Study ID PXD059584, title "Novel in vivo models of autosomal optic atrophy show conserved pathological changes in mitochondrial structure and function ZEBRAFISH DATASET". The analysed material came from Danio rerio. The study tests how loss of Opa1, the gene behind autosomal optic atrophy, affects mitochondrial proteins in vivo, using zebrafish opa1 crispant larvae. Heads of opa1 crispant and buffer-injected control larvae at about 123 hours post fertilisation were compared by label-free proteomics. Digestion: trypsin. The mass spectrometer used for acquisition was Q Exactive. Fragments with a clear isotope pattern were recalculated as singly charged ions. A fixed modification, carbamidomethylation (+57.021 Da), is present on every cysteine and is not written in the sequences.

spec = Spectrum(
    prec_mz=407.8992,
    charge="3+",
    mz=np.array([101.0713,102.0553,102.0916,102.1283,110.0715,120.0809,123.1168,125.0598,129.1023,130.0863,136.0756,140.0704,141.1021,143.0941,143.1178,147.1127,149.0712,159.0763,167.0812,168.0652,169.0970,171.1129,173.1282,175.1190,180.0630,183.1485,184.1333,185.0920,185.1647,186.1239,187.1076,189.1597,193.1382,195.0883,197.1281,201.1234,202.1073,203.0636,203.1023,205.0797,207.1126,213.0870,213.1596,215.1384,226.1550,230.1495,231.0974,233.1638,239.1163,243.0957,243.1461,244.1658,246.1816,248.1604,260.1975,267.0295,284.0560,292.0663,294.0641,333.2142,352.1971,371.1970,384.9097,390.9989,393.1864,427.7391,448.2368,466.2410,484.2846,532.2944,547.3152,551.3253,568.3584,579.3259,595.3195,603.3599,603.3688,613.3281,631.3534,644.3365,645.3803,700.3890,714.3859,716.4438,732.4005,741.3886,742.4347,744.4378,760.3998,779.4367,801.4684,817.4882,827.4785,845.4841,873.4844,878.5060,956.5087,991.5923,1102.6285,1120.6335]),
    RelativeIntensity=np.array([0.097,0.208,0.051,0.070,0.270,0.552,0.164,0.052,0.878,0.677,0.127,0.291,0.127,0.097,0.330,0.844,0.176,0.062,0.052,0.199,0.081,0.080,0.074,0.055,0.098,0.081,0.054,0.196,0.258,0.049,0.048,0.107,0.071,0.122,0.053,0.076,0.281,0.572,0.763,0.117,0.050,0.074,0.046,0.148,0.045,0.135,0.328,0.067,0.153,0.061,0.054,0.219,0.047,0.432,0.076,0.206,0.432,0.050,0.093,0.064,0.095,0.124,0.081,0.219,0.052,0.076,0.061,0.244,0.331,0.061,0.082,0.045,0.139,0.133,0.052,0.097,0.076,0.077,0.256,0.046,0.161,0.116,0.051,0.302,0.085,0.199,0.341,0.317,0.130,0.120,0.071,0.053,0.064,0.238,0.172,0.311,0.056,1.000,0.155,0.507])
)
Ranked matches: {"TEIVRDFLTK": "confident"}
Chemical formula: C55H92N14O17; Theoretical neutral mass: 1220.6765 Da; Intensity explained: 40%; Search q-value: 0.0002; Protein: DNA ligase 3 isoform X1 (lig3, A0AC58JJX5); Species: Danio rerio; Stretches of unproven order: R5-L8
Labelled peaks: {"147.1127": "y1 +K", "248.1604": "y2 +T", "779.4367": "y6", "878.5060": "y7 +V", "991.5923": "y8 +I", "1120.6335": "y9 +E", "231.0974": "b2 +TE", "129.1023": "y1-H2O", "130.0863": "y1-NH3", "230.1495": "y2-H2O", "1102.6285": "y9-H2O", "213.0870": "b2-H2O", "203.1023": "a2", "484.2846": "int IVRD", "102.0553": "immonium E", "120.0809": "immonium F"}